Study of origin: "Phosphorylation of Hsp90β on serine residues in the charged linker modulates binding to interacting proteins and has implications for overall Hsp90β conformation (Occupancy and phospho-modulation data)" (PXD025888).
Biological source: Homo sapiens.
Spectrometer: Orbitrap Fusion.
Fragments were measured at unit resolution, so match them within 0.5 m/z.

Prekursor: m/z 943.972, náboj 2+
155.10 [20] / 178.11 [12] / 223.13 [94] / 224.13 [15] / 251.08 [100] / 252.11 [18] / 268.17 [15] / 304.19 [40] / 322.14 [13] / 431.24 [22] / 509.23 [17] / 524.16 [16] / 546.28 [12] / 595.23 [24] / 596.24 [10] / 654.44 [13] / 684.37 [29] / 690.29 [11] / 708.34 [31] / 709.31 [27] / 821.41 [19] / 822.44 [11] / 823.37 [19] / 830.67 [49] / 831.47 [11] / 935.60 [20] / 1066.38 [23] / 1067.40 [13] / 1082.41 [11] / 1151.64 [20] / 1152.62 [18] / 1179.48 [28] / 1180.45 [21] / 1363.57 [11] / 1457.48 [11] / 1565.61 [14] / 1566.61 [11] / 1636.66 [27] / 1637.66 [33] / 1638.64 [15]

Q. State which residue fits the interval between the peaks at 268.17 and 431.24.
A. The gap amounts to 163.07; the matching residue is tyrosine (Y) at residue mass 163.06.

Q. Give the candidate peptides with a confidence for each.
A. HLASDAIINENYDYLK(+8.01) [firm]

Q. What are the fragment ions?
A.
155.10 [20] [y1] / 178.11 [12] [?] / 223.13 [94] [a2] / 224.13 [15] [?] / 251.08 [100] [b2] / 252.11 [18] [?] / 268.17 [15] [y2] / 304.19 [40] [b3-H2O] / 322.14 [13] [b3] / 431.24 [22] [y3] / 509.23 [17] [?] / 524.16 [16] [b5] / 546.28 [12] [y4] / 595.23 [24] [b6] / 596.24 [10] [b6 M+1] / 654.44 [13] [?] / 684.37 [29] [?] / 690.29 [11] [b7-H2O] / 708.34 [31] [b7] / 709.31 [27] [y5] / 821.41 [19] [b8] / 822.44 [11] [b8 M+1] / 823.37 [19] [y6] / 830.67 [49] [?] / 831.47 [11] [?] / 935.60 [20] [?] / 1066.38 [23] [y8] / 1067.40 [13] [y8 M+1] / 1082.41 [11] [?] / 1151.64 [20] [?] / 1152.62 [18] [?] / 1179.48 [28] [y9] / 1180.45 [21] [y9 M+1] / 1363.57 [11] [y11] / 1457.48 [11] [?] / 1565.61 [14] [y13] / 1566.61 [11] [y13 M+1] / 1636.66 [27] [y14] / 1637.66 [33] [y14 M+1] / 1638.64 [15] [?]

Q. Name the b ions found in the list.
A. b2, b3, b5, b6, b7 and b8.

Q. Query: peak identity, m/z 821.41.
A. The peak at m/z 821.41 is b8: the first 8 residues (HLASDAII), charge 1+.

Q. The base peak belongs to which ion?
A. The signal at m/z 251.08 is annotated b2: the first 2 residues (HL), charge 1+.

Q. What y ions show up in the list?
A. y1, y2, y3, y4, y5, y6, y8, y9, y11, y13 and y14.